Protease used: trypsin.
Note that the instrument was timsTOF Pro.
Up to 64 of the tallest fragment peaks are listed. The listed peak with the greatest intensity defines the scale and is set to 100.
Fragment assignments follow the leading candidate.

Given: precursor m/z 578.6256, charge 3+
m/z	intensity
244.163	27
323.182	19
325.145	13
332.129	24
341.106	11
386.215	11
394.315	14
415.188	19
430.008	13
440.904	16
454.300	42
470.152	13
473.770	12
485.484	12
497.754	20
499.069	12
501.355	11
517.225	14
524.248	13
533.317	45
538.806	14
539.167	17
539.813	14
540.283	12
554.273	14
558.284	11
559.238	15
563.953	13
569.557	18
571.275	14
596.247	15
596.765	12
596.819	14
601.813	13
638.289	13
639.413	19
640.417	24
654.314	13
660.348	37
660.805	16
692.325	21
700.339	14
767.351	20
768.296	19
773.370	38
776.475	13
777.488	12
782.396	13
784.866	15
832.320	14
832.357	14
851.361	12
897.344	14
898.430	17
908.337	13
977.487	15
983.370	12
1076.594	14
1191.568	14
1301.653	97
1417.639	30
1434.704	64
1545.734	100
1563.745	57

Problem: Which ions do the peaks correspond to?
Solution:
  244.163 y2 +PK
  454.300 y4 +PI
  639.413 y6 +GK
  776.475 y7 +H
  1076.594 y9 +NW
  538.806 y9^2
  660.348 y11^2 +QD
  1434.704 y12 +D
  1563.745 y13 +E
  415.188 b4
  1301.653 y11-H2O
  1545.734 y13-H2O
  773.370 y13-H2O^2
  323.182 internal HGK

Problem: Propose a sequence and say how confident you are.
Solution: GIEDQDNWHGKPIPK (0.99)

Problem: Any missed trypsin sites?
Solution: None.

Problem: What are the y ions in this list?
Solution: y2, y4, y6, y7, y9, y11, y12 and y13.

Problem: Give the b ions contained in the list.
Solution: b4.

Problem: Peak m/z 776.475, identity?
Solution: The ion observed at m/z 776.475 is y7. It represents the last 7 residues (HGKPIPK), charge 1+.